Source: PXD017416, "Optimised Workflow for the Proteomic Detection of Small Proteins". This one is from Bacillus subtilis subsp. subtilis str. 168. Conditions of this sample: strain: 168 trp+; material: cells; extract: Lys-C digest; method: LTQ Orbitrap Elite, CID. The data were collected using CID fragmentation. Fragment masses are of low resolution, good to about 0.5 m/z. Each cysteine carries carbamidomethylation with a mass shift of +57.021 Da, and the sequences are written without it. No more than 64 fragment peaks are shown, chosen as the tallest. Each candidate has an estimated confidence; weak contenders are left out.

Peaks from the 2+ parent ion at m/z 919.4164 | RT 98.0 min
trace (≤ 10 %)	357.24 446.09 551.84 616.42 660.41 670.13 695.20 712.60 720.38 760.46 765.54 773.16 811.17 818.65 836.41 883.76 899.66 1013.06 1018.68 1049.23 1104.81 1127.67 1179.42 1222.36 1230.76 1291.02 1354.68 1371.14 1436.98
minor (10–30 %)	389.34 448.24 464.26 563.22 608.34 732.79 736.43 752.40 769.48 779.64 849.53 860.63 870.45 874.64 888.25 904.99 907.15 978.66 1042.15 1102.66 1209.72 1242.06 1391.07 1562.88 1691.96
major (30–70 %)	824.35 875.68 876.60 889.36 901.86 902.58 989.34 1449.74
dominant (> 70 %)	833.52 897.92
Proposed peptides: {"[+43.0058]-EQFCQLEDEQVIEK": 0.90}
PTMs: carbamylation on the N-terminus; Theoretical neutral mass: 1836.8200 Da; Precursor error: -1.0 ppm; Bond coverage: 11 of 13; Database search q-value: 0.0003; Protein match: RNA polymerase sigma-H factor (sigH, P17869); Protein positions: 13-26; Organism: Bacillus subtilis; Order taken from the database: D8-E9, Q10-V11
Annotated peaks:
mz,ion
389.34,y3
448.24,b3
551.84,y9++
608.34,b4
616.42,y5
736.43,b5
760.46,y12-H2O++
769.48,y12++
833.52,y13++
849.53,b6
860.63,y7
978.66,b7
1102.66,y9
1230.76,y10
1449.74,b11
1562.88,b12
1691.96,b13